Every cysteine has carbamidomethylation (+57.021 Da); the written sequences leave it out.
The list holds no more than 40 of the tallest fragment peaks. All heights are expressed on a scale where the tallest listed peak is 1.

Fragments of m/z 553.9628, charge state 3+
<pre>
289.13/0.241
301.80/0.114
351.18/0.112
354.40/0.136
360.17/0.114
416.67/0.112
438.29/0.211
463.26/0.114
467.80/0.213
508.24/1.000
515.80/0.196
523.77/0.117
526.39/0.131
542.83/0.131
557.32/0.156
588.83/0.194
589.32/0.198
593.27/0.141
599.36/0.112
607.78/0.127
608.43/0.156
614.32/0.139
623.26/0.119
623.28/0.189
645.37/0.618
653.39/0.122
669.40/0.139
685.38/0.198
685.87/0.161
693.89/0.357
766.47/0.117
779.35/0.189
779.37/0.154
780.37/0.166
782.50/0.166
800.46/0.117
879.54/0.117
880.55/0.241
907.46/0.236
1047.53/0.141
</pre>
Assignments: y2-NH3 289.13, y3-NH3 360.17, y4 508.24, y9-NH3++ 523.77, y10++ 588.83, y10++ isotope 589.32, internal-PLIRK 608.43, y11++ 645.37, y12-NH3++ 685.38, y12++ 693.89, y8 907.46
Putative IDs: {"SGEPLIRKGVDMAMR": "99%"}
PTMs: none | Theoretical neutral mass: 1658.8596 Da | Precursor error: +4.2 ppm | Intensity explained: 44% | Backbone bonds with an ion: 5 of 14 | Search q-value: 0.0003 | Precursor neutral mass: 1658.867 Da | Stretches of unproven order: S1-E3, I6-R7, K8-D11, M12-R15

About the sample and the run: Digestion protease: trypsin.